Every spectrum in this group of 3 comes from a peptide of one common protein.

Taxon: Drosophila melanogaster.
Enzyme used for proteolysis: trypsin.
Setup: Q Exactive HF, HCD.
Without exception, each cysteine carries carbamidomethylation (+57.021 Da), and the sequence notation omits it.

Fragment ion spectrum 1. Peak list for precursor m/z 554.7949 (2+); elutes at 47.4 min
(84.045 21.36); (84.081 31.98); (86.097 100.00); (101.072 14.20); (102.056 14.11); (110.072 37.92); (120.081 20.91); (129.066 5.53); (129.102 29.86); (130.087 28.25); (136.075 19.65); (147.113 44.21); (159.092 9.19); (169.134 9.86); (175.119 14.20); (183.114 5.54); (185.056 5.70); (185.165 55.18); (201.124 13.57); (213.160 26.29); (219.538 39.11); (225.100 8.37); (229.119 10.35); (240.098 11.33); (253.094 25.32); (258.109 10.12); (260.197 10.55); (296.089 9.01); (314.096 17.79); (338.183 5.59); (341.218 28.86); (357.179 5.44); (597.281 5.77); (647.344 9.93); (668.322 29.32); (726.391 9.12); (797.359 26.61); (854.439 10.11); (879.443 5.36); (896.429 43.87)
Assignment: LVVEAMQYR
Conf.: 99%
Peak assignments:
84.045,imm. E-H2O
86.097,imm. L/I
101.072,imm. Q
102.056,imm. E
136.075,imm. Y
175.119,y(1)
185.165,a(2)
213.160,b(2)
338.183,y(2)
597.281,y(4)
668.322,y(5)
797.359,y(6)
896.429,y(7)

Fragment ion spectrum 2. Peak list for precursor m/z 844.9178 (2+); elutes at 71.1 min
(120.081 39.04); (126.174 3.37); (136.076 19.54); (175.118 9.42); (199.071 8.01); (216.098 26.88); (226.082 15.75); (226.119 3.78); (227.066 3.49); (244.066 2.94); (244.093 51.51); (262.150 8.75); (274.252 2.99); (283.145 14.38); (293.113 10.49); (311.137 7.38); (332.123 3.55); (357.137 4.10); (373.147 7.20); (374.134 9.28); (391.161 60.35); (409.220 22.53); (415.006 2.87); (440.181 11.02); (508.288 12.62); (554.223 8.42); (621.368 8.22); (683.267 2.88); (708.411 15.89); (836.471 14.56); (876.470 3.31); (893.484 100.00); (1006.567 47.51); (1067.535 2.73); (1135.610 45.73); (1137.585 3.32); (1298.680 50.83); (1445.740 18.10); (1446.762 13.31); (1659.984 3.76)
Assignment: NEFYEIGQSLVFSR
Conf.: 99%
Peak assignments:
120.081,imm. F
136.076,imm. Y
175.118,y(1)
216.098,a(2)
226.082,b(2)-H2O
227.066,b(2)-NH3
244.093,b(2)
262.150,y(2)
283.145,int. FY-CO
293.113,int. YE
311.137,int. FY
373.147,b(3)-H2O
374.134,b(3)-NH3
391.161,b(3)
409.220,y(3)
440.181,int. EFY
508.288,y(4)
554.223,b(4)
621.368,y(5)
683.267,b(5)
708.411,y(6)
836.471,y(7)
893.484,y(8)
1006.567,y(9)
1135.610,y(10)
1298.680,y(11)
1445.740,y(12)

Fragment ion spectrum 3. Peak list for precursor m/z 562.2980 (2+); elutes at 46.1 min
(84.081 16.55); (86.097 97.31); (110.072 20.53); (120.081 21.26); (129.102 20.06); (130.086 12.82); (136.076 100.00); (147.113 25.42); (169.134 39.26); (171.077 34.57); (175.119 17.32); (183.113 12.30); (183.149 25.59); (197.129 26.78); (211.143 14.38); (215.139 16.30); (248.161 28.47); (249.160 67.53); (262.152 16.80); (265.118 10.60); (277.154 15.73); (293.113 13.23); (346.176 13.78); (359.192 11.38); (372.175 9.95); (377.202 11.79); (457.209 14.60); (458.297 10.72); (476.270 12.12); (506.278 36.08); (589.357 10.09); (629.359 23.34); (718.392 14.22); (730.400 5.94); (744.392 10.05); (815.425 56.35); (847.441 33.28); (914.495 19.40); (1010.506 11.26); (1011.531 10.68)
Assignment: LYEEIVETK
Conf.: 99%
Peak assignments:
84.081,imm. K-NH3
86.097,imm. L/I
129.102,y(1)-H2O
130.086,y(1)-NH3
136.076,imm. Y
147.113,y(1)
248.161,y(2)
249.160,a(2)
265.118,int. YE-CO
277.154,b(2)
293.113,int. YE
359.192,y(3)-H2O
372.175,int. EEI
377.202,y(3)
476.270,y(4)
589.357,y(5)
718.392,y(6)
847.441,y(7)
1010.506,y(8)
Probably co-isolated: IPVADGNPLTK (2+, m/z 562.82): b(2) 211.143, y(4) 458.297, y(6) 629.359, y(7) 744.392, y(8) 815.425, y(9) 914.495

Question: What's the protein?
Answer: Cytochrome P450 9b2 (Cyp9b2, Q9V4I1).

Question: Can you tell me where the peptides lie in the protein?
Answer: NEFYEIGQSLVFSR (207-220), LVVEAMQYR (256-264), LYEEIVETK (330-338).

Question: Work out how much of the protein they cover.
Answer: Of 505 residues, they cover 32 (6%).